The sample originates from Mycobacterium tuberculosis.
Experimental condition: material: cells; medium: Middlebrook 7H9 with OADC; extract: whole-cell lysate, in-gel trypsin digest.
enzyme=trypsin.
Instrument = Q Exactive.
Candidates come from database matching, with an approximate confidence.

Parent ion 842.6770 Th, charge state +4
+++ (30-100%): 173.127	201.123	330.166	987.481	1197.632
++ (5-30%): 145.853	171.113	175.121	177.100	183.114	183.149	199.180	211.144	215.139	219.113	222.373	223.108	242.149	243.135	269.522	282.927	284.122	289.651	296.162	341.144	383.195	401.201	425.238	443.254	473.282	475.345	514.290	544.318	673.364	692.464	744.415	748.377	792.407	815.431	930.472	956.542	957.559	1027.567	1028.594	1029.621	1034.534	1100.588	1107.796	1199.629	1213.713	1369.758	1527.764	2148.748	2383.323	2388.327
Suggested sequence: SLELAGLSPADIDHVNAHGTATPIGDAAEANAIR (0.90)
Molecular formula: C143H231N43O51; Calculated mass: 3366.6804 Da; Share of listed intensity explained: 71%; Bonds covered: 14 of 33; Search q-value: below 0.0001; Protein: 3-oxoacyl-[acyl-carrier-protein] synthase 1 (kasA, P9WQD9); Residues: 294-327; Precursor neutral mass: 3366.679 Da
Peak identities: 175.121 = y1, 473.282 = y4, 544.318 = y5, 673.364 = y6, 815.431 = y8, 930.472 = y9, 987.481 = y10, 1100.588 = y11, 1197.632 = y12, 1527.764 = y16, 201.123 = b2, 330.166 = b3, 443.254 = b4, 514.290 = b5, 1034.534 = y21-H2O^2, 183.114 = b2-H2O, 425.238 = b4-H2O, 173.127 = a2, 171.113 = internal GL, 183.149 = internal PI-CO, 211.144 = internal PI, 215.139 = internal LE-CO, 242.149 = internal LAG, 243.135 = internal LE, 284.122 = internal PAD, 383.195 = internal PIGD